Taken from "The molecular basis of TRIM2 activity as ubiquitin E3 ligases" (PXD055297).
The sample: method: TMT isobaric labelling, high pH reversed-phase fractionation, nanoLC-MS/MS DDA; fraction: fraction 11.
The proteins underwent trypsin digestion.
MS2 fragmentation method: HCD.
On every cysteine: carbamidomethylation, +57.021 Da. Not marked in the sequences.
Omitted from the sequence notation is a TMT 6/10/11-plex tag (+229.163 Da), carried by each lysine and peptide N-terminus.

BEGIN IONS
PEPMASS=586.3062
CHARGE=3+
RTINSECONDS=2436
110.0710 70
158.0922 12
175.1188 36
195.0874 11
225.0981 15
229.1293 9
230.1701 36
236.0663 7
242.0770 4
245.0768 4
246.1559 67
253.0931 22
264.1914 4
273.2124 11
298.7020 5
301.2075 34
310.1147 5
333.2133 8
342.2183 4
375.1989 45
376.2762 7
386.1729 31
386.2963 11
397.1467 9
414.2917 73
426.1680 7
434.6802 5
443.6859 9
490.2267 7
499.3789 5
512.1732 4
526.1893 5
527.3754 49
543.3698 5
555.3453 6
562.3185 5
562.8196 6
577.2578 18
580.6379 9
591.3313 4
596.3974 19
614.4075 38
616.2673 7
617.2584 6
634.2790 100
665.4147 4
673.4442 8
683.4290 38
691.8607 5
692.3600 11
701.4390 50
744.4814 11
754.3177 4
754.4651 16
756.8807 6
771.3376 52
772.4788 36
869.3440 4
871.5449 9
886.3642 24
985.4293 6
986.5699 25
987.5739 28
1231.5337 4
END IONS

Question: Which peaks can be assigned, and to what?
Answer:
- y1, 175.1188
- y2, 246.1559
- y3, 375.1989
- y4, 490.2267
- y5, 577.2578
- y6, 634.2790
- y7, 771.3376
- y7^2+, 386.1729
- y8, 886.3642
- y8^2+, 443.6859
- y9, 985.4293
- b1, 301.2075
- b2, 414.2917
- b3, 527.3754
- b4, 614.4075
- b5, 701.4390
- b6, 772.4788
- b7, 871.5449
- b8, 986.5699
- b9^2+, 562.3185
- b12^2+, 691.8607
- y1-NH3, 158.0922
- y2-NH3, 229.1293
- y6-H2O, 616.2673
- y6-NH3, 617.2584
- y7-NH3, 754.3177
- y8-NH3, 869.3440
- y8-H2O^2+, 434.6802
- b4-H2O, 596.3974
- b5-H2O, 683.4290
- b6-H2O, 754.4651
- a1, 273.2124
- a2, 386.2963
- a3, 499.3789
- a5, 673.4442
- a6, 744.4814
- internal-HG, 195.0874
- internal-DH-CO, 225.0981
- internal-DE, 245.0768
- internal-DH, 253.0931
- internal-DHG, 310.1147
- internal-DHGS, 397.1467
- Imm-H, 110.0710
- tag ion, 230.1701
- b9^2+ isotope, 562.8196
- b8 isotope, 987.5739

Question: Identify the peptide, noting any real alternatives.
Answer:
  ALLSSAVDHGSDEAR (confidence 99%)

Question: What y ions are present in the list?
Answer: y1, y2, y3, y4, y5, y6, y7, y8 and y9.

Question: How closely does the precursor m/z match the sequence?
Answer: From the calculated m/z, 586.3058, an error of +0.8 ppm follows.